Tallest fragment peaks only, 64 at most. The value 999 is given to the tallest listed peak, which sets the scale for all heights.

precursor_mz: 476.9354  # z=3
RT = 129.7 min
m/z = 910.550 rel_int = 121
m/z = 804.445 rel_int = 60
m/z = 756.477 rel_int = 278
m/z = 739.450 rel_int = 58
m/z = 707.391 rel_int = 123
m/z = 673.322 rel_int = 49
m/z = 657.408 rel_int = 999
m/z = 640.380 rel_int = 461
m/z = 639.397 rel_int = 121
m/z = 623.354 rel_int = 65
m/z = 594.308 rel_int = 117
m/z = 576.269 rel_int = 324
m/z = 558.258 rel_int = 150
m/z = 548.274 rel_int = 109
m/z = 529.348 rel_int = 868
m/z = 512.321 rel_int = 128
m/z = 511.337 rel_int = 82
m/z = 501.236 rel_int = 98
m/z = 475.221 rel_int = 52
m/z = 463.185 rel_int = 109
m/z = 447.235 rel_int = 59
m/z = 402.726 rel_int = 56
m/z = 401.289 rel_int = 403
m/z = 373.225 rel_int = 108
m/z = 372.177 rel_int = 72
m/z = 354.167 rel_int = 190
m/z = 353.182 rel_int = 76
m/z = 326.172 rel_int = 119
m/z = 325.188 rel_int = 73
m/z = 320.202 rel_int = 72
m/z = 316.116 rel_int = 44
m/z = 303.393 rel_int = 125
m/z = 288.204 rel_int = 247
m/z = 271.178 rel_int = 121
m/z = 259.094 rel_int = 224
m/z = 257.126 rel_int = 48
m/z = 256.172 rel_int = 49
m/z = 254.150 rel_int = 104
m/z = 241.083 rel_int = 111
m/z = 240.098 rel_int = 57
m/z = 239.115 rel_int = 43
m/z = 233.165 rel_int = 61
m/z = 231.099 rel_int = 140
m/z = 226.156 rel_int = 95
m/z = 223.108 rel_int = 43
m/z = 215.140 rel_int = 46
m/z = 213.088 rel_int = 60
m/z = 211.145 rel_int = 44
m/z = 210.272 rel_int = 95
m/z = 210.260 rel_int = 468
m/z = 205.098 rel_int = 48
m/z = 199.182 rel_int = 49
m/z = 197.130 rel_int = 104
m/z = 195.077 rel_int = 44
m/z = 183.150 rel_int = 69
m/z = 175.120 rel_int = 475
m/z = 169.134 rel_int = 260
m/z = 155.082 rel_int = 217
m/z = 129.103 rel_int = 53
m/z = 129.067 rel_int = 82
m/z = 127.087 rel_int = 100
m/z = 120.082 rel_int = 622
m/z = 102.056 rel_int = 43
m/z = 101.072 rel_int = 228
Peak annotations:
y1 +R: 175.120
y2 +I: 288.204
y3 +L: 401.289
y4 +Q: 529.348
y5 +Q: 657.408
y6 +V: 756.477
y8 +GP: 910.550
b2 +EE: 259.094
b3 +I: 372.177
b5 +FG: 576.269
b6 +P: 673.322
y2-NH3: 271.178
y4-H2O: 511.337
y4-NH3: 512.321
y5-NH3: 640.380
y6-NH3: 739.450
b2-H2O: 241.083
b3-H2O: 354.167
b4-H2O: 501.236
b5-H2O: 558.258
a1: 102.056
a2: 231.099
a5: 548.274
internal GP-CO: 127.087
internal GP: 155.082
internal PV-CO: 169.134
internal PV: 197.130
internal FG: 205.098
internal GPV: 254.150
internal QQ: 257.126
internal PVQ: 325.188
imm. Q: 101.072
imm. F: 120.082
Match: EEIFGPVQQLIR [99%]
Modifications: none | Elemental formula: C65H105N17O19 | Calculated monoisotopic mass: 1427.7773 Da | Error: +5.0 ppm | Order taken from the database: none

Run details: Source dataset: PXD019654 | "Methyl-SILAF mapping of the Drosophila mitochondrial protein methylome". The sample analysed here came from Drosophila melanogaster. Protein digestion was performed with trypsin. Peptides were fragmented with HCD.